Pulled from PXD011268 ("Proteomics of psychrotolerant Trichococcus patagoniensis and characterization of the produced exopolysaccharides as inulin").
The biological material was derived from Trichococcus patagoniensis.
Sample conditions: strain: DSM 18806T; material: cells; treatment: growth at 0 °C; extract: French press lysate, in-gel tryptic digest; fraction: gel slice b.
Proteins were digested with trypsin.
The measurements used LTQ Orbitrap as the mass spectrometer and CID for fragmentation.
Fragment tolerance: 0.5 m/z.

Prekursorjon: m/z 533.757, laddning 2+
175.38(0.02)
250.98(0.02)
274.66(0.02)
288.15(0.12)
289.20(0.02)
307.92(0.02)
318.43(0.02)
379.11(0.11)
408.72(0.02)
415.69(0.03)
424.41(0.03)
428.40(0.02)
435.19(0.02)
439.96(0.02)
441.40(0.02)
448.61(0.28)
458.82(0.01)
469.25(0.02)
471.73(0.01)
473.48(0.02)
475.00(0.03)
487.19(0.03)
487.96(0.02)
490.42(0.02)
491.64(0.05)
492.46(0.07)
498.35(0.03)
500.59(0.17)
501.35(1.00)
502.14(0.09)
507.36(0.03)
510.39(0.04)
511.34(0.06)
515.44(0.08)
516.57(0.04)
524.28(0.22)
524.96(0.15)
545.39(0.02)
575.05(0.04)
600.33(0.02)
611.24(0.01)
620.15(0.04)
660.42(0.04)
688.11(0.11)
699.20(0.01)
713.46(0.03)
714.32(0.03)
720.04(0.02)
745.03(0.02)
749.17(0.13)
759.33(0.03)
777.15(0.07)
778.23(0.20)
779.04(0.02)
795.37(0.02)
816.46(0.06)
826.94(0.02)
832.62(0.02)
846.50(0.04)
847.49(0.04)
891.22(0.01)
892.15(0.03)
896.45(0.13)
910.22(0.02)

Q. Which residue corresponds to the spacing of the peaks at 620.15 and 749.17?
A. That is a gap of 129.02, so it matches glutamate (E) (residue mass 129.04).

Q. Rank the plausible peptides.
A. AVM(+15.99)EQLGM(+15.99)R [99%]

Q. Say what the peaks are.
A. 379.11 (y3) | 448.61 (y7²⁺) | 475.00 (y4-NH3) | 575.05 (b5) | 620.15 (y5) | 688.11 (b6) | 745.03 (b7) | 749.17 (y6) | 892.15 (b8) | 896.45 (y7)

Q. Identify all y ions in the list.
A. y3, y5, y6 and y7.

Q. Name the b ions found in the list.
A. b5, b6, b7 and b8.